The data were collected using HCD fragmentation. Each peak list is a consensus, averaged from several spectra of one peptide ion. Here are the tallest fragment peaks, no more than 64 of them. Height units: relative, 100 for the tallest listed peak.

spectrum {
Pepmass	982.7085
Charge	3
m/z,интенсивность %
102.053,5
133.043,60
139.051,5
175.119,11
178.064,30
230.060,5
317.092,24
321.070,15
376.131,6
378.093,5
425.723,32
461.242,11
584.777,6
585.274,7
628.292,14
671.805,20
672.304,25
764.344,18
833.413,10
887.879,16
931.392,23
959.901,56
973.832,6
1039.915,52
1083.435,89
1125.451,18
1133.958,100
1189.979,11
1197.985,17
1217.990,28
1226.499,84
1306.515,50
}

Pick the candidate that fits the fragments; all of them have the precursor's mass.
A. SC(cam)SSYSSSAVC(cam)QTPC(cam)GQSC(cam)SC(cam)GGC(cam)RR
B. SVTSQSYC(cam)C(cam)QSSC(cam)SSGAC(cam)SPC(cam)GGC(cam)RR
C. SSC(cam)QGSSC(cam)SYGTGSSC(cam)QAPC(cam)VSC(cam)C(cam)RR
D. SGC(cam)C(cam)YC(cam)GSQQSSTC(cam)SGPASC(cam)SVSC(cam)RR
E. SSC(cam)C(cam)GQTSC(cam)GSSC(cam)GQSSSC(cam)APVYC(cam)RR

Which one? E, SSC(cam)C(cam)GQTSC(cam)GSSC(cam)GQSSSC(cam)APVYC(cam)RR. b and y ions that find a matching peak: 2 for A, 1 for B, 2 for C, 1 for D and 16 for E.

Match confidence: 0.99
Fragment matches:
133.043: C(cam) immonium
175.119: y1
317.092: b3-H2O
321.070: int. C(cam)C(cam)
378.093: int. C(cam)C(cam)G
425.723: y6^2
461.242: y7^2
584.777: y9^2
585.274: y9^2 M+1
628.292: y10^2
671.805: y11^2
672.304: y11^2 M+1
764.344: y13^2
833.413: y6-NH3
887.879: y15^2
931.392: y16^2
959.901: y17^2
1039.915: y18^2
1083.435: y19^2
1125.451: y20-NH3^2
1133.958: y20^2
1197.985: y21^2
1217.990: y22-NH3^2
1226.499: y22^2
1306.515: y23^2